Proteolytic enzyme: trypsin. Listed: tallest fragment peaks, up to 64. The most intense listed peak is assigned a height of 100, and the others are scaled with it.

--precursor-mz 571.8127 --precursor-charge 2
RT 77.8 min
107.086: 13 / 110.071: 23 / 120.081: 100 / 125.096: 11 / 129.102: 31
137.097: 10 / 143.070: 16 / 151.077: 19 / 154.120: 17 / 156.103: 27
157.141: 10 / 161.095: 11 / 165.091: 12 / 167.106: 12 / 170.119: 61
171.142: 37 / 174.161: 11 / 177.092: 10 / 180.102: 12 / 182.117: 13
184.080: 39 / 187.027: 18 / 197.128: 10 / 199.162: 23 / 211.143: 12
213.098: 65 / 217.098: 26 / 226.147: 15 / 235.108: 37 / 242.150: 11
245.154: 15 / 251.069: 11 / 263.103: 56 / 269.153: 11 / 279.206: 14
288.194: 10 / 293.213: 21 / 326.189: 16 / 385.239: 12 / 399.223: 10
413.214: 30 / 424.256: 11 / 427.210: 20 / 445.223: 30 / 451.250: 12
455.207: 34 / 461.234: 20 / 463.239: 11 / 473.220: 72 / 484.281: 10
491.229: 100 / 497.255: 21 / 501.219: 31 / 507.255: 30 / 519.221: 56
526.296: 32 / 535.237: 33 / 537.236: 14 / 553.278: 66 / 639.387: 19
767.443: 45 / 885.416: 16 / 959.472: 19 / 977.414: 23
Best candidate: FDLGALLSLHG, confident
Modified residues: none; Molecular formula: C53H83N13O15; Matched intensity: 26%; Neutral mass: 1141.611 Da
Peak identities:
213.098: y(2)
326.189: y(3)
413.214: y(4)
526.296: y(5)
639.387: y(6)
767.443: y(8)
263.103: b(2)
235.108: a(2)
242.150: int(LGA)
110.071: immonium H
120.081: immonium F